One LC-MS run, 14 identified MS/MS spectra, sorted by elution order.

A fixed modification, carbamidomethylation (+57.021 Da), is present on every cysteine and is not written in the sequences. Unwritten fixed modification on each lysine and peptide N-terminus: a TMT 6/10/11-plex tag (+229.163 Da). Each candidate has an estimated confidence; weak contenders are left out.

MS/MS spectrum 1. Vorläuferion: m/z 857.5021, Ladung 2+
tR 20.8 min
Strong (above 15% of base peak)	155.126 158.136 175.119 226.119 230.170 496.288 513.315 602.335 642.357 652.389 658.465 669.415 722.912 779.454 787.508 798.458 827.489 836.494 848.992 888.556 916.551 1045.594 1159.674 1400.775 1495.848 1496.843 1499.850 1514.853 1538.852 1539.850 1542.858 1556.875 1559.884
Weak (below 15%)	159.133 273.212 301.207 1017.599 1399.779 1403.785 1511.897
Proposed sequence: AKEEERPQIR 0.99
Cleavages seen: 7 of 9; Observed mass: 1712.990 Da
Annotation: y1 = 175.119 | y4 = 513.315 | y5 = 669.415 | y6 = 798.458 | b1 = 301.207 | b2 = 658.465 | b3 = 787.508 | b4 = 916.551 | b5 = 1045.594 | y4-NH3 = 496.288 | y5-NH3 = 652.389 | a1 = 273.212 | a4 = 888.556 | a5 = 1017.599 | precursor-NH3++ = 848.992 | intact tag = 230.170

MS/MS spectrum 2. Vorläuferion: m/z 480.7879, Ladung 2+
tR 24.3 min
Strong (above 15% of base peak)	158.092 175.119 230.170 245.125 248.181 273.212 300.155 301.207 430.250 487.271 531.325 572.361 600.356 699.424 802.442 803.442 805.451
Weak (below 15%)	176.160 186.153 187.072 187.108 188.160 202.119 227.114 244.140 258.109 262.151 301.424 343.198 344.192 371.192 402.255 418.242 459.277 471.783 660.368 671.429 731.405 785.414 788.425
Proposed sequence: AEGLVSR 0.99
Cleavages seen: 6 of 6; Observed mass: 959.561 Da
Annotation: y1 = 175.119 | y2 = 262.151 | y5 = 531.325 | y6 = 660.368 | b1 = 301.207 | b2 = 430.250 | b3 = 487.271 | b4 = 600.356 | b5 = 699.424 | y1-NH3 = 158.092 | y2-H2O = 244.140 | y2-NH3 = 245.125 | y3-NH3 = 344.192 | a1 = 273.212 | a2 = 402.255 | a3 = 459.277 | a4 = 572.361 | a5 = 671.429 | precursor-H2O++ = 471.783 | int(EG) = 187.072 | int(VS) = 187.108 | int(EGL) = 300.155 | intact tag = 230.170

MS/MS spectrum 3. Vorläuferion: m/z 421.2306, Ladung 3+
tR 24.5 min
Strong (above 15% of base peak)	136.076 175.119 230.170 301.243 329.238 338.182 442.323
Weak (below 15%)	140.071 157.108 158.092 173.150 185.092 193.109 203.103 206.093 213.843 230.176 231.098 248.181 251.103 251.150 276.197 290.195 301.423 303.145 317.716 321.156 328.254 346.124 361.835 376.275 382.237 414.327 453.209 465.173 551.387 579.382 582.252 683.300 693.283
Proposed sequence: VIHTEDYR 0.99
Cleavages seen: 7 of 7; Observed mass: 1260.670 Da
Annotation: y1 = 175.119 | y2 = 338.182 | y3 = 453.209 | y4 = 582.252 | y5 = 683.300 | b1 = 329.238 | b2 = 442.323 | b3 = 579.382 | b3++ = 290.195 | y1-H2O = 157.108 | y1-NH3 = 158.092 | y2-NH3 = 321.156 | a1 = 301.243 | a2 = 414.327 | a3 = 551.387 | int(TE-CO) = 203.103 | int(TE) = 231.098 | int(IH) = 251.150 | int(TED) = 346.124 | imm(Y) = 136.076 | intact tag = 230.170

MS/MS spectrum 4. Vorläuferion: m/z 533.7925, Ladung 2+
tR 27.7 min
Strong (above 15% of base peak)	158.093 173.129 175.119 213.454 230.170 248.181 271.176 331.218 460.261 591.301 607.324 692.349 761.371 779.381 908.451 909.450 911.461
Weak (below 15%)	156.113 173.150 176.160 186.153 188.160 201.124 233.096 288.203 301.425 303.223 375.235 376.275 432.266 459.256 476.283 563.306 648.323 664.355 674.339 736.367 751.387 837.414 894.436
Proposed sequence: TEMTSLR 0.99
Cleavages seen: 6 of 6; Observed mass: 1065.570 Da
Annotation: y1 = 175.119 | y2 = 288.203 | y3 = 375.235 | y4 = 476.283 | y5 = 607.324 | y6 = 736.367 | b1 = 331.218 | b2 = 460.261 | b3 = 591.301 | b4 = 692.349 | b5 = 779.381 | y1-NH3 = 158.093 | y2-NH3 = 271.176 | y4-NH3 = 459.256 | b4-H2O = 674.339 | b5-H2O = 761.371 | a1 = 303.223 | a2 = 432.266 | a3 = 563.306 | a4 = 664.355 | a5 = 751.387 | int(SL-CO) = 173.129 | int(SL) = 201.124 | int(MT) = 233.096 | intact tag = 230.170

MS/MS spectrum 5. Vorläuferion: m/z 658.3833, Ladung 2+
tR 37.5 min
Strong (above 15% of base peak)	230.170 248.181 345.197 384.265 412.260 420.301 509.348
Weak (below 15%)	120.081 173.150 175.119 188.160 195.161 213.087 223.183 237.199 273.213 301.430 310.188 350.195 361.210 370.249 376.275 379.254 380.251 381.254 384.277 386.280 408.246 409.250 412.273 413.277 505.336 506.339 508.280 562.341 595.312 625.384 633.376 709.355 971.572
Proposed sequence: DPLQAADK 0.90
Cleavages seen: 4 of 7; Observed mass: 1314.752 Da
Annotation: y1 = 376.275 | y3 = 562.341 | y4 = 633.376 | y7 = 971.572 | b1 = 345.197 | intact tag = 230.170

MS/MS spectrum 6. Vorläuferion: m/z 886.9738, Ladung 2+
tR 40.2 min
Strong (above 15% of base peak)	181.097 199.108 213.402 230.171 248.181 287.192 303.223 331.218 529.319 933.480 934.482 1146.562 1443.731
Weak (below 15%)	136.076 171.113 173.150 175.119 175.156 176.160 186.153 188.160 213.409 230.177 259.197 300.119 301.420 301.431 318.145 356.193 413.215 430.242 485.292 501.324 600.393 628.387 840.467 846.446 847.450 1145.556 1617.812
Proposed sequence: TPTVPDSPGYVGPTR 0.98
Cleavages seen: 7 of 14; Observed mass: 1771.933 Da
Annotation: y1 = 175.119 | y4 = 430.242 | y8 = 846.446 | y9 = 933.480 | y11 = 1145.556 | b1 = 331.218 | b3 = 529.319 | b4 = 628.387 | b6 = 840.467 | y3-NH3 = 356.193 | y4-NH3 = 413.215 | a1 = 303.223 | a3 = 501.324 | a4 = 600.393 | int(PDS) = 300.119 | int(PGY) = 318.145 | imm(Y) = 136.076 | intact tag = 230.171 | y9 iso1 = 934.482

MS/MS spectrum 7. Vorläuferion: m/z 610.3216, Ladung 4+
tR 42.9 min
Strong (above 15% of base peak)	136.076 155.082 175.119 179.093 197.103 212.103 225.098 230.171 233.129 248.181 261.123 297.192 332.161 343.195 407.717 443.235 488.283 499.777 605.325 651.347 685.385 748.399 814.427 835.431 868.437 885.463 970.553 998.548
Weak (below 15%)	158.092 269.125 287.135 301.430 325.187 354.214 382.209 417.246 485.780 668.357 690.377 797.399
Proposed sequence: RSPDEALPGGLGSHSPYALER 0.99
Cleavages seen: 12 of 20; Observed mass: 2437.257 Da
Annotation: y1 = 175.119 | y3 = 417.246 | y4 = 488.283 | y5 = 651.347 | y6 = 748.399 | y7 = 835.431 | b4 = 685.385 | b4++ = 343.195 | b5 = 814.427 | b5++ = 407.717 | b6 = 885.463 | b6++ = 443.235 | b7 = 998.548 | b7++ = 499.777 | b10++ = 605.325 | b12++ = 690.377 | y1-NH3 = 158.092 | y2-NH3 = 287.135 | b4-NH3 = 668.357 | b5-NH3 = 797.399 | b6-NH3 = 868.437 | a7 = 970.553 | int(PG) = 155.082 | int(SH-CO) = 197.103 | int(PGG) = 212.103 | int(SH) = 225.098 | int(PY-CO) = 233.129 | int(PY) = 261.123 | int(LPGG) = 325.187 | int(PYA) = 332.161 | int(PGGLG) = 382.209 | imm(Y) = 136.076 | intact tag = 230.171

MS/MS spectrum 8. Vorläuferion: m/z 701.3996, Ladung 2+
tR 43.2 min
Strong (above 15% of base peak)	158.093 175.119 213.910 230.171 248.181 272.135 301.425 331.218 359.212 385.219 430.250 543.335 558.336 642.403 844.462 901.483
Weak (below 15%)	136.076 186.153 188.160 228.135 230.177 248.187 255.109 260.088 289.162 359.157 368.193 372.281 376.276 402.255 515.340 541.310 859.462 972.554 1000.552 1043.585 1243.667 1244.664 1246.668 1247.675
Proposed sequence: EALVSDGVLNR 0.99
Cleavages seen: 9 of 10; Observed mass: 1400.785 Da
Annotation: y1 = 175.119 | y2 = 289.162 | y5 = 558.336 | y8 = 859.462 | y9 = 972.554 | y10 = 1043.585 | b1 = 359.212 | b2 = 430.250 | b3 = 543.335 | b4 = 642.403 | b6 = 844.462 | b7 = 901.483 | b8 = 1000.552 | y1-NH3 = 158.093 | y2-NH3 = 272.135 | y3-NH3 = 385.219 | y5-NH3 = 541.310 | a1 = 331.218 | a2 = 402.255 | a3 = 515.340 | int(LN) = 228.135 | int(SDG) = 260.088 | int(VSDG) = 359.157 | intact tag = 230.171

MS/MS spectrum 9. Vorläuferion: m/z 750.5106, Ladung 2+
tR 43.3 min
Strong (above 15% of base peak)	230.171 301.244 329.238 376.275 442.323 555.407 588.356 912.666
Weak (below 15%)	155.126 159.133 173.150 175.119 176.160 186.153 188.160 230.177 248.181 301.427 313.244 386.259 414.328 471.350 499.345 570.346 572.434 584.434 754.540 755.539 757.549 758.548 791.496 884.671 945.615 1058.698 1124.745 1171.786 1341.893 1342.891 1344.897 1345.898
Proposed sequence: VILKPDK 0.99
Cleavages seen: 5 of 6; Observed mass: 1499.007 Da
Annotation: y1 = 376.275 | y3 = 588.356 | y4 = 945.615 | y5 = 1058.698 | y6 = 1171.786 | b1 = 329.238 | b2 = 442.323 | b3 = 555.407 | b4 = 912.666 | b6 = 1124.745 | y3-H2O = 570.346 | a1 = 301.244 | a2 = 414.328 | a4 = 884.671 | int(LK) = 471.350 | int(ILK) = 584.434 | intact tag = 230.171

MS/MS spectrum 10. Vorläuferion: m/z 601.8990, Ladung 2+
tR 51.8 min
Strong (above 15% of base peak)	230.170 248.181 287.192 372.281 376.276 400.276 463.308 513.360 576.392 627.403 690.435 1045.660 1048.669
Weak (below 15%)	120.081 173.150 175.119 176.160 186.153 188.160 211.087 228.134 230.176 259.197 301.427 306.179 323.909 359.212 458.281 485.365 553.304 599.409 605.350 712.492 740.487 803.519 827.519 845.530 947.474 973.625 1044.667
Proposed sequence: GLINLSK 0.99
Cleavages seen: 6 of 6; Observed mass: 1201.783 Da
Annotation: y1 = 376.276 | y2 = 463.308 | y3 = 576.392 | y4 = 690.435 | y5 = 803.519 | b1 = 287.192 | b2 = 400.276 | b3 = 513.360 | b4 = 627.403 | b5 = 740.487 | b6 = 827.519 | a1 = 259.197 | a2 = 372.281 | a3 = 485.365 | a4 = 599.409 | a5 = 712.492 | int(IN) = 228.134 | intact tag = 230.170

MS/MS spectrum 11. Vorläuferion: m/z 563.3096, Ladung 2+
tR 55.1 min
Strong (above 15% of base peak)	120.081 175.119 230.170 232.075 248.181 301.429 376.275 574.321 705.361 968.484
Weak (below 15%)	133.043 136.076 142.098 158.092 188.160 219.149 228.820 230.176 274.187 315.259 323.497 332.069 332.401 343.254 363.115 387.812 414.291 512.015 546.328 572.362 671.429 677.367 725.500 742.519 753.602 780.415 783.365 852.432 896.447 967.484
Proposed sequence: IACMFVR 0.99
Cleavages seen: 6 of 6; Observed mass: 1124.605 Da
Annotation: y1 = 175.119 | y2 = 274.187 | y6 = 783.365 | b1 = 343.254 | b2 = 414.291 | b3 = 574.321 | b4 = 705.361 | b5 = 852.432 | y1-NH3 = 158.092 | a1 = 315.259 | a3 = 546.328 | a4 = 677.367 | int(AC) = 232.075 | int(ACM) = 363.115 | imm(F) = 120.081 | imm(C(cam)) = 133.043 | intact tag = 230.170

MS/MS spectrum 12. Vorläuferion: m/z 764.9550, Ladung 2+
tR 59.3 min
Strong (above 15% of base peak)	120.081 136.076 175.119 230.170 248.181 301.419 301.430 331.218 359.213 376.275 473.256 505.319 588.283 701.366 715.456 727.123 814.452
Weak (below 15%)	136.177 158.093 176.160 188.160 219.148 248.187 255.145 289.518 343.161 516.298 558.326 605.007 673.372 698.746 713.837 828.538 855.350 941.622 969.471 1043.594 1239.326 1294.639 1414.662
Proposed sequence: ENDLLPLEK 0.99
Cleavages seen: 7 of 8; Observed mass: 1527.895 Da
Annotation: y1 = 376.275 | y2 = 505.319 | y4 = 715.456 | y5 = 828.538 | y6 = 941.622 | b1 = 359.213 | b2 = 473.256 | b3 = 588.283 | b4 = 701.366 | b5 = 814.452 | a1 = 331.218 | a4 = 673.372 | int(NDL) = 343.161 | intact tag = 230.170

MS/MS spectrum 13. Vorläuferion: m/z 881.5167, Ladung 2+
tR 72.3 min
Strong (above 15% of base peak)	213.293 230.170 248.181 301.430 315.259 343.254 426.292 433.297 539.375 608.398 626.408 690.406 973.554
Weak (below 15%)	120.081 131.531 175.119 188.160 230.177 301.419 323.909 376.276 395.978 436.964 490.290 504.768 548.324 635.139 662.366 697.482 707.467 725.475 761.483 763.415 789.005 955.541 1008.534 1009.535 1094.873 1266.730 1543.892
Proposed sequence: LM[Oxidation]LSVPLTNDGK 0.99
Cleavages seen: 9 of 11; Observed mass: 1761.019 Da
Annotation: y1 = 376.276 | y2 = 433.297 | y3 = 548.324 | y4 = 662.366 | y5 = 763.415 | y7 = 973.554 | b1 = 343.254 | b2 = 490.290 | b4 = 690.406 | y7-H2O = 955.541 | b2-CH4SO = 426.292 | b3-CH4SO = 539.375 | b4-CH4SO = 626.408 | b5-CH4SO = 725.475 | a1 = 315.259 | intact tag = 230.170

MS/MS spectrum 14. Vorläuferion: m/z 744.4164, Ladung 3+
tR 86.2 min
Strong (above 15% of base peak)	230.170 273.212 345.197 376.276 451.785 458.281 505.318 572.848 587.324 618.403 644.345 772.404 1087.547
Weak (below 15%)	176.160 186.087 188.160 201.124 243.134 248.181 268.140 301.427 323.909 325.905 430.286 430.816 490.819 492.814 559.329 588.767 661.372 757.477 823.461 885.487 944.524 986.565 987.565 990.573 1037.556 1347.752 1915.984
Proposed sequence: DLEGQLSDLEQRLEK 0.99
Cleavages seen: 11 of 14; Observed mass: 2230.227 Da
Annotation: y1 = 376.276 | y2 = 505.318 | y3 = 618.403 | y5++ = 451.785 | y7++ = 572.848 | b1 = 345.197 | b2 = 458.281 | b3 = 587.324 | b4 = 644.345 | b5 = 772.404 | b6 = 885.487 | b8 = 1087.547 | y4-NH3 = 757.477 | a2 = 430.286 | a3 = 559.329 | int(GQ) = 186.087 | int(LS) = 201.124 | int(LE) = 243.134 | intact tag = 230.170

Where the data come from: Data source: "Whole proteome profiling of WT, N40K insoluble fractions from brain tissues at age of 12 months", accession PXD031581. The sample originates from Mus musculus. The sample: run type: fraction series; material: hippocampus; time: 12 months of age; extract: RIPA-insoluble fraction (8 M urea, 2% SDS); tmt mix: wild type and N40K transgenic; fraction: 36. Proteins were digested with trypsin. Spectra from Q Exactive HF, fragmentation method HCD.